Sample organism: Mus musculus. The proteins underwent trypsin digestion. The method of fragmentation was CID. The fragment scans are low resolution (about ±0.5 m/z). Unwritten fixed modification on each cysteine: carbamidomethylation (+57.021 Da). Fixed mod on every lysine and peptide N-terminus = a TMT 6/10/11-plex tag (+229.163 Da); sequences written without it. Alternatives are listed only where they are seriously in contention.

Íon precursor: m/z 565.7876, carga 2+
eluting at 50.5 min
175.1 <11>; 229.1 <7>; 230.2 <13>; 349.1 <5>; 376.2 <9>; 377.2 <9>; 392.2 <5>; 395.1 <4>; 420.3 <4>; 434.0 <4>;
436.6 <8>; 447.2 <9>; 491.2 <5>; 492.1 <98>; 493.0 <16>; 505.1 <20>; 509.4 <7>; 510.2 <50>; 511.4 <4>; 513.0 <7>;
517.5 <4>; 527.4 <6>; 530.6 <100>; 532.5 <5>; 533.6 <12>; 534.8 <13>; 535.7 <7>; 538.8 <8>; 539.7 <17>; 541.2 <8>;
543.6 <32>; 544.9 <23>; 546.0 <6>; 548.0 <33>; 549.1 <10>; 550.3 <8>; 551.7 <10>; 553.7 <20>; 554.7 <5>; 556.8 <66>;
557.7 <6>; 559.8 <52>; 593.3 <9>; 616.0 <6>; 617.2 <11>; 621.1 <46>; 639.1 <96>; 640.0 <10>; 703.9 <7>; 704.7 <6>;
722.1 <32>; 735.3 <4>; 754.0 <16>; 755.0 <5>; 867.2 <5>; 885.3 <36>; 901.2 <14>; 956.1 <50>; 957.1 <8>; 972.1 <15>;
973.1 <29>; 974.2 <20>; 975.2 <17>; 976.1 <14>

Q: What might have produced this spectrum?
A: FDETYAR - confident, 99%

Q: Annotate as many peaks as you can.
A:
175.1,y1+
349.1,a1+
377.2,b1+
492.1,b2+
493.0,b2+ 13C
510.2,y4+
511.4,y4+ 13C
556.8,parent-H2O++
593.3,a3+
621.1,b3+
639.1,y5+
640.0,y5+ 13C
722.1,b4+
754.0,y6+
755.0,y6+ 13C
867.2,b5-H2O+
885.3,b5+
956.1,b6+
957.1,b6+ 13C